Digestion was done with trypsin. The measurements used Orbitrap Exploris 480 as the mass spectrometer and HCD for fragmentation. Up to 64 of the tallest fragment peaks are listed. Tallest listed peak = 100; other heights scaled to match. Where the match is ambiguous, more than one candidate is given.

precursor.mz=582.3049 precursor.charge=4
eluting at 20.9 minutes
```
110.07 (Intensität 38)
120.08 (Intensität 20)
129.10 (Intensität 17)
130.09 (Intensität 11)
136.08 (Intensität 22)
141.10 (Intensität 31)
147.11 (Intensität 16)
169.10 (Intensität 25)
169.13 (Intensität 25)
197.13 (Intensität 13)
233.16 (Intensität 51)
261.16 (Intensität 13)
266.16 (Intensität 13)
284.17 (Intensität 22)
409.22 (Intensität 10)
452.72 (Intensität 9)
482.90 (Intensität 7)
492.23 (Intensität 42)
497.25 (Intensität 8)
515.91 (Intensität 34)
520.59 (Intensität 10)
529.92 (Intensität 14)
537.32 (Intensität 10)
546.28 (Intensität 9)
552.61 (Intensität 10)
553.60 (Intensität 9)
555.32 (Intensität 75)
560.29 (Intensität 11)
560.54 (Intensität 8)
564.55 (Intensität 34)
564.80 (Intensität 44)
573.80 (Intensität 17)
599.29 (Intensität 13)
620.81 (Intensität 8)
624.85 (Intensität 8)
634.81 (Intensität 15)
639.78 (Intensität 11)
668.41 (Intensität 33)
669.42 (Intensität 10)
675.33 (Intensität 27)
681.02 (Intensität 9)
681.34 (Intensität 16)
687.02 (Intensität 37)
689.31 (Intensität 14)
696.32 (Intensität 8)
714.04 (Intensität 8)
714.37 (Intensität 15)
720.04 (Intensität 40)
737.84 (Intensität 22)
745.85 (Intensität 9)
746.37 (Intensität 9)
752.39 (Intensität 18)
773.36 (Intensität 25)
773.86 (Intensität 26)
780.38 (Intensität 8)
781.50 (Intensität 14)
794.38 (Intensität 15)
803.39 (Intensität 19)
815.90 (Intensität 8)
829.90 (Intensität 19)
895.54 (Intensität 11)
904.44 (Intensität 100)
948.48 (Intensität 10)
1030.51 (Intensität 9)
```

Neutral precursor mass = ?
2325.190 Da = 4 × (m/z − 1.00728).

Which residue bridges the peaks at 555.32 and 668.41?
The spacing of 113.09 matches leucine or isoleucine (L/I), whose residue mass is 113.08.

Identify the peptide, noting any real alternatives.
APVYDKDREGHYNLISALHK
Reliability: 0.99
Not ruled out: nothing close

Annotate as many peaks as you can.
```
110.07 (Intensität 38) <immonium H>
120.08 (Intensität 20) <?>
129.10 (Intensität 17) <y1-H2O>
130.09 (Intensität 11) <y1-NH3>
136.08 (Intensität 22) <immonium Y>
141.10 (Intensität 31) <a2>
147.11 (Intensität 16) <y1>
169.10 (Intensität 25) <b2>
169.13 (Intensität 25) <PV-CO internal>
197.13 (Intensität 13) <PV internal>
233.16 (Intensität 51) <?>
261.16 (Intensität 13) <?>
266.16 (Intensität 13) <y2-H2O>
284.17 (Intensität 22) <y2>
409.22 (Intensität 10) <SALH internal>
452.72 (Intensität 9) <?>
482.90 (Intensität 7) <?>
492.23 (Intensität 42) <?>
497.25 (Intensität 8) <?>
515.91 (Intensität 34) <b13^3>
520.59 (Intensität 10) <?>
529.92 (Intensität 14) <?>
537.32 (Intensität 10) <y5-H2O>
546.28 (Intensität 9) <?>
552.61 (Intensität 10) <?>
553.60 (Intensität 9) <b14^3>
555.32 (Intensität 75) <y5>
560.29 (Intensität 11) <?>
560.54 (Intensität 8) <?>
564.55 (Intensität 34) <y19^4>
564.80 (Intensität 44) <y19^4+i>
573.80 (Intensität 17) <?>
599.29 (Intensität 13) <?>
620.81 (Intensität 8) <?>
624.85 (Intensität 8) <?>
634.81 (Intensität 15) <b11^2>
639.78 (Intensität 11) <?>
668.41 (Intensität 33) <y6>
669.42 (Intensität 10) <?>
675.33 (Intensität 27) <?>
681.02 (Intensität 9) <?>
681.34 (Intensität 16) <?>
687.02 (Intensität 37) <y17^3>
689.31 (Intensität 14) <?>
696.32 (Intensität 8) <?>
714.04 (Intensität 8) <?>
714.37 (Intensität 15) <?>
720.04 (Intensität 40) <y18^3>
737.84 (Intensität 22) <?>
745.85 (Intensität 9) <?>
746.37 (Intensität 9) <?>
752.39 (Intensität 18) <y19^3>
773.36 (Intensität 25) <b13^2>
773.86 (Intensität 26) <b13^2+i>
780.38 (Intensität 8) <?>
781.50 (Intensität 14) <?>
794.38 (Intensität 15) <?>
803.39 (Intensität 19) <?>
815.90 (Intensität 8) <?>
829.90 (Intensität 19) <b14^2>
895.54 (Intensität 11) <y8>
904.44 (Intensität 100) <?>
948.48 (Intensität 10) <y16^2>
1030.51 (Intensität 9) <?>
```